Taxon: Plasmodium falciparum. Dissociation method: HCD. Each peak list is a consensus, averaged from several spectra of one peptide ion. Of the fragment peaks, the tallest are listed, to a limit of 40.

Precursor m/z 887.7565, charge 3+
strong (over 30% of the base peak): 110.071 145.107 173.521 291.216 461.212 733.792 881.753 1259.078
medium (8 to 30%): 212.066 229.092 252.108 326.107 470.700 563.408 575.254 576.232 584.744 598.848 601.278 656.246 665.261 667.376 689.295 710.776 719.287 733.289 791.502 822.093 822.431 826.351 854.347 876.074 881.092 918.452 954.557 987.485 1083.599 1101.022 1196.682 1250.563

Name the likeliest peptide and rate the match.
(itraq4)-SNDNNHNNNC(cam)HIEYNNK(itraq4)K(itraq4) (firm, 99%)

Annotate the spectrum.
110.071 [immonium H] | 881.753 [p-H2O^3] | 461.212 [b3] | 291.216 [y1] | 145.107 [intact tag] | 689.295 [b5] | 1083.599 [y6] | 584.744 [b9^2] | 252.108 [int. NH] | 826.351 [b6] | 229.092 [int. NN] | 1101.022 [y15^2] | 954.557 [y5] | 563.408 [y2] | 791.502 [y4] | 1196.682 [y7] | 854.347 [b13^2] | 733.289 [b11^2] | 667.376 [y8^2] | 575.254 [b4] | 470.700 [b7^2] | 656.246 [b10-NH3^2] | 918.452 [y12^2] | 598.848 [y7^2] | 576.232 [b9-NH3^2]

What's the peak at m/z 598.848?
The peak at m/z 598.848 comes from y7^2, that is, the last 7 residues (IEYNNKK), charge 2+.

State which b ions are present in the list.
b3, b4, b5, b6, b7, b9, b11 and b13.